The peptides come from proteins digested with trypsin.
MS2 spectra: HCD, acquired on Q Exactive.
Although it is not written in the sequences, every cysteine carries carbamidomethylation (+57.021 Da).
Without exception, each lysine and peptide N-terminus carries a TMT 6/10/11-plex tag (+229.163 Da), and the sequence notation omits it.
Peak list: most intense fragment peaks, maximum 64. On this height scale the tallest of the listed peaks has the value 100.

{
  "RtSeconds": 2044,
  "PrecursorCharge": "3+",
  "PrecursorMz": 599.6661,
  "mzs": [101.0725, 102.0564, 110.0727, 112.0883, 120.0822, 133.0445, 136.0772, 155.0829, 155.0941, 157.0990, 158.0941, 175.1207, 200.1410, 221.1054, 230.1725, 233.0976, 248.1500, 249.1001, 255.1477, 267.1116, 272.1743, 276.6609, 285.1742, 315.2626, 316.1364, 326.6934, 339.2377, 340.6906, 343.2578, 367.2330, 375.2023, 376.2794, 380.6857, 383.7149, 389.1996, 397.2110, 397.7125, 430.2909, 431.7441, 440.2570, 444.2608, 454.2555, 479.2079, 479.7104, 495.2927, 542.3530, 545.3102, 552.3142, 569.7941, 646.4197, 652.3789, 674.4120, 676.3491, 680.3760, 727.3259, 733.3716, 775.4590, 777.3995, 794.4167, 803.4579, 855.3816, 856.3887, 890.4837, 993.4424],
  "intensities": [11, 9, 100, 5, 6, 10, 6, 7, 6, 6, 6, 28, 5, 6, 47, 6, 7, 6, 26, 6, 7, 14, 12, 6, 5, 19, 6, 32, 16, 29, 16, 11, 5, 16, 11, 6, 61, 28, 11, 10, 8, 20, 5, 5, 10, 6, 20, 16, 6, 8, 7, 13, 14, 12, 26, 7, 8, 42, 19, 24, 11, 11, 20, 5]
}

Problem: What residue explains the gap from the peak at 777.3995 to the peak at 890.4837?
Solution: Observed difference: 113.0842. Matching residue: leucine or isoleucine (L/I). Residue mass: 113.0841.

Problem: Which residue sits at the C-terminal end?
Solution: Arginine, symbol R.

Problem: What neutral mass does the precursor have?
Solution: Result 1795.976 Da; calc: (m/z − 1.00728) × 3.

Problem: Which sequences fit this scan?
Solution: HQGQNLLTMTTAPR (confident, 99%)

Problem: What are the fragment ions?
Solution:
110.07	H immonium
397.71	b5++
230.17	intact tag
777.40	y7
340.69	b4++
367.23	b1
175.12	y1
255.15	y2-NH3
545.31	y5
890.48	y8
454.26	b6++
794.42	b5
552.31	b3
276.66	b3++
676.35	y6
680.38	b4
389.20	y7++
101.07	Q immonium
495.29	b2
444.26	y4
272.17	y2
248.15	b2++
652.38	a4
158.09	y1-NH3
339.24	a1
233.10	internal TM
380.69	y7-NH3++
112.09	R-NH3 immonium
Another precursor seems to contribute: ISPFEHQTYCQR, 3+, precursor 598.97. Ions: b2 430.29, b4 674.41, y5 727.33, b5 803.46, y6 855.38